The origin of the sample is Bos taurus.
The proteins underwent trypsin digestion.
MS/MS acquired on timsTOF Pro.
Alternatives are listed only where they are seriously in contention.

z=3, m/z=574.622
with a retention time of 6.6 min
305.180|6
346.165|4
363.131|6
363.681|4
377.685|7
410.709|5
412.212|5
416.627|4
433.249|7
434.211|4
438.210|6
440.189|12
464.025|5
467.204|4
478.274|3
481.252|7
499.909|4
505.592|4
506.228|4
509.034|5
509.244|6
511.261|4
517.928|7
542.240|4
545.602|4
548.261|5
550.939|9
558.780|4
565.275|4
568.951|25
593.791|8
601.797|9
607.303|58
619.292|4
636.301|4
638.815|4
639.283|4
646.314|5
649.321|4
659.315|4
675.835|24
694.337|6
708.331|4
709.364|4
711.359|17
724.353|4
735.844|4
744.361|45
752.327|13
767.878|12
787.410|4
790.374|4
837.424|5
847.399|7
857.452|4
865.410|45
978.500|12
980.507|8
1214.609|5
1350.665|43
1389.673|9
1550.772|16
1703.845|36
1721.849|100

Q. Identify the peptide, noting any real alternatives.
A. {"ATQAHENIIHSSGATGK": "very high, 99%"}

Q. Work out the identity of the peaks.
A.
305.180  y3
363.681  y8-H2O 2+
438.210  TQAH internal
478.274  NIIH internal
481.252  a5
509.244  b5
550.939  y16 3+
568.951  precursor-NH3 3+
601.797  b11 2+
607.303  y7
636.301  b12-H2O 2+
675.835  y13 2+
711.359  y14 2+
744.361  y8
752.327  b7
837.424  a8
847.399  b8-H2O
857.452  y9
865.410  b8
978.500  b9
1350.665  y13
1721.849  precursor